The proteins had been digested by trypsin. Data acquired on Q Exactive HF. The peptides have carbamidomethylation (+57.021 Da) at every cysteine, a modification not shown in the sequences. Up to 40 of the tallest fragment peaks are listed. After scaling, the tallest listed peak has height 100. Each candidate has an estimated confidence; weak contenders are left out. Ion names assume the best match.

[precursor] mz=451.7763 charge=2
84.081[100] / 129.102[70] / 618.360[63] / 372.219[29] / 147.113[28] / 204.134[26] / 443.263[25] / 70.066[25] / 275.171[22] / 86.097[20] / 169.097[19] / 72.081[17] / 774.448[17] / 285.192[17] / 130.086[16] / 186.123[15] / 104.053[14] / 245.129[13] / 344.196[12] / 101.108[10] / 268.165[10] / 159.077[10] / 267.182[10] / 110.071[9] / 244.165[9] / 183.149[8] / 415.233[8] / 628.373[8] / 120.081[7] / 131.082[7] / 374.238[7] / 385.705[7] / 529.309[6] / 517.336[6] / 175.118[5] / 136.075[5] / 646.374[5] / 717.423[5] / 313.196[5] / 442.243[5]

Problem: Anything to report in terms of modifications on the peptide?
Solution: No, none.

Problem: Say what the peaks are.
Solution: 70.07 (imm(P)); 72.08 (imm(V)); 84.08 (imm(K-NH3)); 101.11 (a1); 120.08 (imm(F)); 129.10 (y1-H2O); 130.09 (y1-NH3); 147.11 (y1); 169.10 (b2-NH3); 186.12 (b2); 204.13 (y2); 245.13 (int. PF); 267.18 (b3-H2O); 268.17 (b3-NH3); 275.17 (y3); 285.19 (b3); 344.20 (int. VPF); 374.24 (y4); 415.23 (int. PFVA); 443.26 (precursor-NH3++); 529.31 (b5); 618.36 (y6); 628.37 (b6); 717.42 (y7); 774.45 (y8)

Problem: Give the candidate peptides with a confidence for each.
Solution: KGVPFVAGK
Estimated confidence: firm, 99%

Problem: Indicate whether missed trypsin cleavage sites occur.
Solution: The missed-cleavage count is 1, with no cut after K1.

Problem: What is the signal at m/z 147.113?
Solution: The peak at m/z 147.113 belongs to y1, i.e. the last residue (K), charge 1+.